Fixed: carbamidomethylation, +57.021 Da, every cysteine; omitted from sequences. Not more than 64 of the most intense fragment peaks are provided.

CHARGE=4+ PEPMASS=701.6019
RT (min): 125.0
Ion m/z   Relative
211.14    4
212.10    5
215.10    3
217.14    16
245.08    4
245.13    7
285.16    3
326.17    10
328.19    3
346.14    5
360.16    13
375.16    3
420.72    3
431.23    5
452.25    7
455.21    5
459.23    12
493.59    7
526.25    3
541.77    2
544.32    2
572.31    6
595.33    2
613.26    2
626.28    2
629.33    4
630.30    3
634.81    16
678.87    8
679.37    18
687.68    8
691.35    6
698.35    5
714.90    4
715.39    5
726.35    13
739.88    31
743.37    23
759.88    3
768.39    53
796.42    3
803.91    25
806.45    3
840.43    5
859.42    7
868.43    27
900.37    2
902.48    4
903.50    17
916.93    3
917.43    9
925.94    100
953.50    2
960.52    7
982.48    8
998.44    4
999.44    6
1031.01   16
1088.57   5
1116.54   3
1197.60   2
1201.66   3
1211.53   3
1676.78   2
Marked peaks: 925.94 [y16 2+], 768.39 [y13 2+], 739.88 [y12 2+], 868.43 [y15 2+], 803.91 [y14 2+], 743.37 [b7], 634.81 [y10 2+], 217.14 [a2], 1031.01 [y18 2+], 726.35 [b7-NH3], 360.16 [b3], 459.23 [b4], 326.17 [y5-NH3 2+], 917.43 [y16-NH3 2+], 687.68 [y18 3+], 982.48 [y17 2+], 493.59 [y12 3+], 245.13 [b2], 859.42 [y15-H2O 2+], 691.35 [y11 2+], 572.31 [b5], 346.14 [internal-MDV], 840.43 [b8], 431.23 [a4], 455.21 [internal-PIDE], 212.10 [internal-NP], 245.08 [internal-DE], 629.33 [b6], 211.14 [internal-PI], 285.16 [internal-LGN], 1116.54 [y20 2+], 759.88 [y13-NH3 2+], 328.19 [internal-DVL], 215.10 [internal-DV], 916.93 [y16-H2O 2+], 526.25 [internal-PIDEA], 541.77 [y8 2+], 953.50 [b9]
Possible peptides:
1. IMDVLGNPIDEAGPIGEEERWGIHR, 0.99
Modified residues: none; Monoisotopic mass: 2802.3759 Da; Error: +0.9 ppm; Organism: Pseudomonas aeruginosa; Precursor neutral mass: 2802.378 Da

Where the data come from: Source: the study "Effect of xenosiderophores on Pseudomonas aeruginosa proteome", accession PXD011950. This sample is of Pseudomonas aeruginosa PAO1 origin. Conditions of this sample: strain: PAO1; material: cell lysate; medium: iron-starvation medium. The digesting enzyme was trypsin. Analysis was carried out on Q Exactive.